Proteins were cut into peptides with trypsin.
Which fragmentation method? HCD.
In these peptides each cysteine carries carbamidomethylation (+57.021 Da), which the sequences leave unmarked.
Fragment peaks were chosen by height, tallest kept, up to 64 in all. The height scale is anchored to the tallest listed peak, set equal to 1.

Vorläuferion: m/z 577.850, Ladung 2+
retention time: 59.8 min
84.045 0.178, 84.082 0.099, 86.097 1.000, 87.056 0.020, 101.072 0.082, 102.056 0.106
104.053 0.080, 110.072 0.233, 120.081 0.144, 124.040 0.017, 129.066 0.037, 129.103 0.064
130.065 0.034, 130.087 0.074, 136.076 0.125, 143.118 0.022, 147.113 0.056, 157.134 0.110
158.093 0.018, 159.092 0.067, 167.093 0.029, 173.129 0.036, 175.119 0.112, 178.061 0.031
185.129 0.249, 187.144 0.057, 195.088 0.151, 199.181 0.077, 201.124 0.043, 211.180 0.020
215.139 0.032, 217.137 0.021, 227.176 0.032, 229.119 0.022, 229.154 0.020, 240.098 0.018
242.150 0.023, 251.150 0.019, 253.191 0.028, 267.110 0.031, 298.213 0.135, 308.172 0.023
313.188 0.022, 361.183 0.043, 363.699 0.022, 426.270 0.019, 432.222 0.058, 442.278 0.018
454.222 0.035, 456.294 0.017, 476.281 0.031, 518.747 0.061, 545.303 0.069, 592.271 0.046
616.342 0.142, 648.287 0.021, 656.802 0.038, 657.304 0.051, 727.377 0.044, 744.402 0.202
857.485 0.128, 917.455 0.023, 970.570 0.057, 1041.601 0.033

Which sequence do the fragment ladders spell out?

Precursor (2+) at m/z 577.850: neutral mass 1153.685 Da.

y-ion series, C-terminus onward, starting at 19.018 (water plus a proton):
y1 175.119: +156.101 = R
y ion 361.183: +186.064 = perhaps W, or A + D, or E + G (order unknown)
y ion 432.222: +71.039 = A
y ion 545.303: +113.081 = L/I
y ion 616.342: +71.039 = A
y ion 744.402: +128.060 = Q
y ion 857.485: +113.083 = L/I
y ion 970.570: +113.085 = L/I
y ion 1041.601: +71.031 = A
Remaining mass between the last y ion and MH+: 113.09 = L/I

b ions in order from the N-terminus, measured from a proton (1.007):
b2 185.129: +184.122 = perhaps A + L/I (order unknown)
b3 298.213: +113.084 = L/I

Putting the steps together: LALLQALA{186.064}R. This is not a full sequence. Each L may be isoleucine.

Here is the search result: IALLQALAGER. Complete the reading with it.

GE accounts for the 186.064 gap (calc. 186.064).
Its calculated mass is 1153.682 Da, and the precursor gives 1153.685.

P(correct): 99%
Fragment matches: 84.045 -> imm. E-H2O | 86.097 -> imm. L/I | 101.072 -> imm. Q | 102.056 -> imm. E | 129.066 -> int(AG) | 157.134 -> a_2 | 158.093 -> y_1-NH3 | 175.119 -> y_1 | 185.129 -> b_2 | 199.181 -> int(LL-CO) | 227.176 -> int(LL) | 242.150 -> int(LQ) | 298.213 -> b_3 | 313.188 -> int(LQA) | 361.183 -> y_3 | 363.699 -> y_7-H2O++ | 426.270 -> int(ALLQ) | 432.222 -> y_4 | 545.303 -> y_5 | 616.342 -> y_6 | 727.377 -> y_7-NH3 | 744.402 -> y_7 | 857.485 -> y_8 | 970.570 -> y_9 | 1041.601 -> y_10